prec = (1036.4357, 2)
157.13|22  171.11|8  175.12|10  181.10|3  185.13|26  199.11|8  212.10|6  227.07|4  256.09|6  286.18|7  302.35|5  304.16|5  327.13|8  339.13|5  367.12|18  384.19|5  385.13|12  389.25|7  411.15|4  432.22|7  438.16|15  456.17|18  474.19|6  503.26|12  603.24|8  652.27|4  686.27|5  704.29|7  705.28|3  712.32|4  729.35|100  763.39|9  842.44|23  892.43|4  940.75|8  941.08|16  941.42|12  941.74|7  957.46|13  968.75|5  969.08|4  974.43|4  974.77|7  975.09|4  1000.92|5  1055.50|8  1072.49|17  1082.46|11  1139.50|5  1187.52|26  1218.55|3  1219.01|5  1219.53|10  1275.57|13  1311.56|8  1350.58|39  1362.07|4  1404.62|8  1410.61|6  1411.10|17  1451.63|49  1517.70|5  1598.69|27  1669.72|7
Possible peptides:
1. EDGTAFTYDDDIPEAQER (confidence 99%)
Elemental formula: C87H126N22O37
Error: -4.1 ppm
Backbone bonds with an ion: 13 of 17
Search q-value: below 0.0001
Fragment assignments: 175.12 = y1 | 227.07 = b2-H2O | 304.16 = y2 | 385.13 = b4-H2O | 432.22 = y3 | 456.17 = b5-H2O | 503.26 = y4 | 603.24 = b6-H2O | 704.29 = b7-H2O | 712.32 = y6-NH3 | 729.35 = y6 | 842.44 = y7 | 957.46 = y8 | 1072.49 = y9 | 1187.52 = y10 | 1350.58 = y11 | 1451.63 = y12 | 1598.69 = y13 | 1669.72 = y14

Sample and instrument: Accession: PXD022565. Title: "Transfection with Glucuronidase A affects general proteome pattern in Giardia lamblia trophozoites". organism=Giardia duodenalis assemblage B. The sample: strain: WBC6; material: trophozoites; genotype: wild type (untransfected); medium: modified TYI-S-33. enzyme=trypsin. The measurements used Q Exactive HF as the mass spectrometer and HCD for fragmentation.